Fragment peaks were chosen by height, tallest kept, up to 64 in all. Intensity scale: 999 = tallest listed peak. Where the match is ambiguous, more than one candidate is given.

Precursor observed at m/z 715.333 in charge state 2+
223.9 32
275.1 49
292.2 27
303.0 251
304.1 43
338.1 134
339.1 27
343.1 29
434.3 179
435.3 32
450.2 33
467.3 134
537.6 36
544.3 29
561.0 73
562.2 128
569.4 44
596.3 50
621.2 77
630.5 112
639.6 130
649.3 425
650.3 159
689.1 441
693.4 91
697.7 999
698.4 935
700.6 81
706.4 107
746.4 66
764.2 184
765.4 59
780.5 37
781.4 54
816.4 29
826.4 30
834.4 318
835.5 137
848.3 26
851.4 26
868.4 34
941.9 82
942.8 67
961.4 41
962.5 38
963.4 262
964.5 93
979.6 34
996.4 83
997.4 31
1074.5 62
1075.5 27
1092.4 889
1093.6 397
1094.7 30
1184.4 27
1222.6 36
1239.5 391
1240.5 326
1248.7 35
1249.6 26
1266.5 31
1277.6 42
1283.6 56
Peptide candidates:
1. W(+3.99)FEENASQSTVK | probable, 90%
Elemental formula: C62H92N16O23 | Calculated mass: 1428.6521 Da | Explained intensity: 55% | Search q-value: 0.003 | Source protein: Interleukin enhancer-binding factor 2 (ILF2, Q12905) | Residues: 210-221 | Species: Homo sapiens | Precursor neutral mass: 1428.651 Da | Order taken from the database: N5-A6, S9-T10
What each peak is: y4 at 434.3 | y5 at 562.2 | y6 at 649.3 | y8 at 834.4 | y9 at 963.4 | y10 at 1092.4 | y11 at 1239.5 | b2 at 338.1 | b3 at 467.3 | b4 at 596.3 | b6 at 781.4 | b7 at 868.4 | b8 at 996.4 | b10 at 1184.4 | b11 at 1283.6 | y5-H2O at 544.3 | y8-H2O at 816.4 | y10-H2O at 1074.5 | y11-NH3 at 1222.6 | b3-NH3 at 450.2 | b6-NH3 at 764.2 | b7-NH3 at 851.4 | b11-NH3 at 1266.5 | parent-H2O^2+ at 706.4 | y4 isotope at 435.3 | y6 isotope at 650.3 | b6-NH3 isotope at 765.4 | y8 isotope at 835.5 | y9 isotope at 964.5 | b8 isotope at 997.4 | y10 isotope at 1093.6 | y11 isotope at 1240.5

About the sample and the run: The material is from Homo sapiens. Sample details: strain: MCF-7; material: cells; extract: immunoprecipitate, in-gel trypsin digest. The protease used was trypsin. Fragment m/z values are accurate only to about 0.5.